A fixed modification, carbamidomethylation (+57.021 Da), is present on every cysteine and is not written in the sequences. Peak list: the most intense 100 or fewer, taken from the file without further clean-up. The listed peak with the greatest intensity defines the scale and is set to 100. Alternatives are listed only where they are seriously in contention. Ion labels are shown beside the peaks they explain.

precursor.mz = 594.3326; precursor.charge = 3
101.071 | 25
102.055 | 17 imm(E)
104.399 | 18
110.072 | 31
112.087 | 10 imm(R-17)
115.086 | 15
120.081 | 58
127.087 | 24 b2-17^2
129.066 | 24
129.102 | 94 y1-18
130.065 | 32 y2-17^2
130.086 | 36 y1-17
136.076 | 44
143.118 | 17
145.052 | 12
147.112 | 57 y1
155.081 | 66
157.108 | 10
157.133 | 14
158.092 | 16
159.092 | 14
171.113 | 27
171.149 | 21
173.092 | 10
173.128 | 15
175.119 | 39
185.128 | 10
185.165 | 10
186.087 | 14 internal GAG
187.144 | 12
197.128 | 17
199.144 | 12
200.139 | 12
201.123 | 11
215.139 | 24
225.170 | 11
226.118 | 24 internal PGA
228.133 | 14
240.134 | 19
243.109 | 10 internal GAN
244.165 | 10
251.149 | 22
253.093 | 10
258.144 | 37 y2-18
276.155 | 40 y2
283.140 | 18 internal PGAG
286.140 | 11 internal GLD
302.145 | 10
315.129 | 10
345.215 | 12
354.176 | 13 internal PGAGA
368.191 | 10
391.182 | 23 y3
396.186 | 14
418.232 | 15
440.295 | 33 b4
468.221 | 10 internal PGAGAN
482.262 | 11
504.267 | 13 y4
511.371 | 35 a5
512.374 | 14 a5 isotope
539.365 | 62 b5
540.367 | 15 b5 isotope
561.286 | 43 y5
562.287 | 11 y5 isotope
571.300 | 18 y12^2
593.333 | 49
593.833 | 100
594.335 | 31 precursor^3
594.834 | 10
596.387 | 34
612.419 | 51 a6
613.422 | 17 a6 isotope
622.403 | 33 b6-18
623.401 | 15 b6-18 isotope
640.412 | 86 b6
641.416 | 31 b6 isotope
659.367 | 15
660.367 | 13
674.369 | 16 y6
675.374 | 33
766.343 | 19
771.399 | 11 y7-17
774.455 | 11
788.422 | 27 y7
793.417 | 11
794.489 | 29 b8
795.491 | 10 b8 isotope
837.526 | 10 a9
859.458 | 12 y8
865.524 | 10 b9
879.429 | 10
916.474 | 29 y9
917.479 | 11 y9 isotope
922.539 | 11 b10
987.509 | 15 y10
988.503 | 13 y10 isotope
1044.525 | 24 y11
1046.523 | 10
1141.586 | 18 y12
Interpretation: RILGVTPGAGANLGLDEK (secure)
Modifications: none | Monoisotopic mass: 1779.9843 Da | Share of listed intensity explained: 53% | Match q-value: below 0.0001 | From protein: General L-amino acid-binding periplasmic protein AapJ (aapJ_3, A0ABR4RH99)

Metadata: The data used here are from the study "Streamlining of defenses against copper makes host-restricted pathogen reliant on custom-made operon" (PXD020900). The sample material stems from Bordetella bronchiseptica. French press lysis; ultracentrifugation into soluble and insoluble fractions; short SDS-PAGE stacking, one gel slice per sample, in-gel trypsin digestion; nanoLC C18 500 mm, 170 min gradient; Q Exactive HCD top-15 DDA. Recorded for this sample: material: cells; medium: Stainer-Scholte medium. Digestion was done with trypsin. Instrument of acquisition: Q Exactive.